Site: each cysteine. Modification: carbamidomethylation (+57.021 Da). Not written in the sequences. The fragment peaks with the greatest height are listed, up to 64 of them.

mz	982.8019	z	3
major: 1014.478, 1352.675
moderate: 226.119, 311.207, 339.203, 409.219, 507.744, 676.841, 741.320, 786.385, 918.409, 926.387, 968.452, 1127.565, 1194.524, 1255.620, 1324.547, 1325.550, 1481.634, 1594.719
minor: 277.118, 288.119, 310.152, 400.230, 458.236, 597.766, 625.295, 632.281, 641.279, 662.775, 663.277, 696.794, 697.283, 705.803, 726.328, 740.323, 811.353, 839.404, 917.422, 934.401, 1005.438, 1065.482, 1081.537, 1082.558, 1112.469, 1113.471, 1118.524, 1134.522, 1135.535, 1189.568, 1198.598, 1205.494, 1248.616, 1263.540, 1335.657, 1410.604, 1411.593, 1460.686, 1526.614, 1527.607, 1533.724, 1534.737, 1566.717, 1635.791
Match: YLHGFGNEFESEALPGALPMGQNSPQR
Certainty: 99%
Mods: none; Formula: C130H192N36O41S; Mass error: +2.5 ppm; Matched intensity: 68%; Backbone bonds with an ion: 14 of 26
Assigned peaks: 226.119 int. PQ, 277.118 int. EF, 288.119 int. SEA, 339.203 int. ALPG, 400.230 y3, 507.744 y9++, 597.766 b10++, 632.281 b11-H2O++, 641.279 b11++, 676.841 y13++, 696.794 b12-H2O++, 697.283 b12-NH3++, 705.803 b12++, 741.320 b13++, 786.385 y7, 917.422 y8, 918.409 b8, 1014.478 y9, 1065.482 b9, 1127.565 y10, 1194.524 b10, 1198.598 y11, 1255.620 y12, 1263.540 b11-H2O, 1335.657 y13-NH3, 1352.675 y13, 1410.604 b12, 1481.634 b13, 1566.717 a14, 1594.719 b14

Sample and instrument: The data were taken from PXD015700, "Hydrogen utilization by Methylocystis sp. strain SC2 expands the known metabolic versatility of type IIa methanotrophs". Sample species: Methylocystis hydrogenophila. Enzymatic digestion was performed using trypsin. Data acquired on Q Exactive.